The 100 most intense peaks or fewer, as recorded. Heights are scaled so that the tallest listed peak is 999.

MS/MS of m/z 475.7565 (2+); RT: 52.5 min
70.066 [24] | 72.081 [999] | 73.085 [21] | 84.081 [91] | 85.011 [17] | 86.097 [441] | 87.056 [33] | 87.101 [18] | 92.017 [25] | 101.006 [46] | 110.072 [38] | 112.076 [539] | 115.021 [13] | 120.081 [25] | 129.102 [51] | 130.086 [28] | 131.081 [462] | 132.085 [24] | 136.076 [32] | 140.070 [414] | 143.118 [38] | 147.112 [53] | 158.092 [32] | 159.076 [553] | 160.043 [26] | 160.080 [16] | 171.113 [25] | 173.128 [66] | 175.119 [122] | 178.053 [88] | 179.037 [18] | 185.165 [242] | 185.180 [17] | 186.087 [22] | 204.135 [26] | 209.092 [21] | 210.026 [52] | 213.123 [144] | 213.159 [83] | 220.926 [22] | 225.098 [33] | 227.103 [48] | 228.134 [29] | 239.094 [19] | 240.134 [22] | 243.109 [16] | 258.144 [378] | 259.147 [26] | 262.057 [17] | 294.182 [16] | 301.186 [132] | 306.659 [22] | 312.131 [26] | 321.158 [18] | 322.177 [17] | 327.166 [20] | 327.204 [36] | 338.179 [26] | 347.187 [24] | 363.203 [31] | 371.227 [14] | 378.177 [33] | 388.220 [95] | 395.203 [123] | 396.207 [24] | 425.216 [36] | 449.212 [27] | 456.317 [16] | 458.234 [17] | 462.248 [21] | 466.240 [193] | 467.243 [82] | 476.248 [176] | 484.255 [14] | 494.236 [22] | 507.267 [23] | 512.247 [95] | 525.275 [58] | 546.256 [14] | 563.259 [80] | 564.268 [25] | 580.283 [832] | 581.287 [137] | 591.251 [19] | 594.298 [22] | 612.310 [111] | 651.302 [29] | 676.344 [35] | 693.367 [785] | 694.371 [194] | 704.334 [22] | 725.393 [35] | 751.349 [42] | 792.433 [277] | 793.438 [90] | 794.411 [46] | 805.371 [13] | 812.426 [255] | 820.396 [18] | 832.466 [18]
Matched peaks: 72.08 imm(V), 73.09 imm(V) 13C, 86.10 imm(L/I), 87.06 imm(N), 87.10 imm(L/I) 13C, 131.08 a2, 132.09 a2 13C, 136.08 imm(Y), 143.12 int. AV-CO, 158.09 y1-NH3, 159.08 b2, 160.08 b2 13C, 171.11 int. AV, 175.12 y1, 185.17 int. VI-CO, 186.09 int. NA, 213.16 int. VI, 228.13 int. IN, 240.13 b3-H2O, 243.11 int. NAG, 258.14 b3, 259.15 b3 13C, 321.16 y2-NH3, 327.20 int. VIN, 338.18 y2, 347.19 y6++, 371.23 b4, 378.18 y3-NH3, 395.20 y3, 396.21 y3 13C, 449.21 y4-NH3, 466.24 y4, 467.24 y4 13C, 563.26 y5-NH3, 564.27 y5-NH3 13C, 580.28 y5, 581.29 y5 13C, 676.34 y6-NH3, 693.37 y6, 694.37 y6 13C, 792.43 y7, 793.44 y7 13C
Likeliest peptide: SAVINAGYR (confidence 0.99)
Mods: none
Calculated mass: 949.4981 Da
Matched intensity: 66%
Bond coverage: 7 of 8
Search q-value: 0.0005

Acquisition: The material is from Nicotiana benthamiana. The sample: material: leaves; extract: immunoprecipitation. Cleaved with trypsin. The data come from Q Exactive.